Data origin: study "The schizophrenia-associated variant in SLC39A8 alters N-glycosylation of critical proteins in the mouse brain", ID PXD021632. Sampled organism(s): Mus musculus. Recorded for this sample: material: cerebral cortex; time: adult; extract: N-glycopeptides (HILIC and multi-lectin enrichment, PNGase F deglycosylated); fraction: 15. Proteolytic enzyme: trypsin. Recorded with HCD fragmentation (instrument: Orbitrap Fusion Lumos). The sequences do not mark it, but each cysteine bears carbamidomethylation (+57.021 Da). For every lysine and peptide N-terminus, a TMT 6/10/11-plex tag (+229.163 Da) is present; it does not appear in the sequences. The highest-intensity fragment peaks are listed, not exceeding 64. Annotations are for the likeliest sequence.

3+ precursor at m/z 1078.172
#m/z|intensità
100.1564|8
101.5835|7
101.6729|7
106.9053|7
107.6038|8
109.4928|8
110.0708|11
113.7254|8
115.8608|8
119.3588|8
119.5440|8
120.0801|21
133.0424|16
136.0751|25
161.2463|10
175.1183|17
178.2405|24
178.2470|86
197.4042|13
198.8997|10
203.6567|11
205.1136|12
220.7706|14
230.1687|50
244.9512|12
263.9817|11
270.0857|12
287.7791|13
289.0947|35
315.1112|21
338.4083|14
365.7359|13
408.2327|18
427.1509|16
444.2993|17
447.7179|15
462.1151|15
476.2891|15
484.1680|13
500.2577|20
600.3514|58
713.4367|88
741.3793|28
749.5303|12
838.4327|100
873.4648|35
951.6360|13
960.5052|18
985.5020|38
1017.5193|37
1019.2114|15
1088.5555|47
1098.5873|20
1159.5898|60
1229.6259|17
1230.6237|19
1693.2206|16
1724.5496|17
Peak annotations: 175.12 = y1+, 741.38 = y6+, 838.43 = y7+, 985.50 = y8+, 1098.59 = y9+, 1229.63 = y10+, 600.35 = b3+, 713.44 = b4+, 873.46 = b5+, 960.51 = b6+, 1017.52 = b7+, 1088.56 = b8+, 1159.59 = b9+, 408.23 = y3-NH3+, 444.30 = a2+, 289.09 = int. CQ, 315.11 = int. PGC, 110.07 = Imm-H, 120.08 = Imm-F, 133.04 = Imm-C(cam), 136.08 = Imm-Y, 230.17 = cleaved tag, 1230.62 = y10+ isotope
Match: IEQLCSGAAYCQFMDMLFPGCVHLR
Certainty: 0.99
Close rivals: none
Calculated mass: 3231.4999 Da
Matched intensity: 62%
Cleavages seen: 13 of 24
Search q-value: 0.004
Observed mass: 3231.494 Da
Residues whose order the peaks leave open: I1-Q3, Y10-D15, G20-L24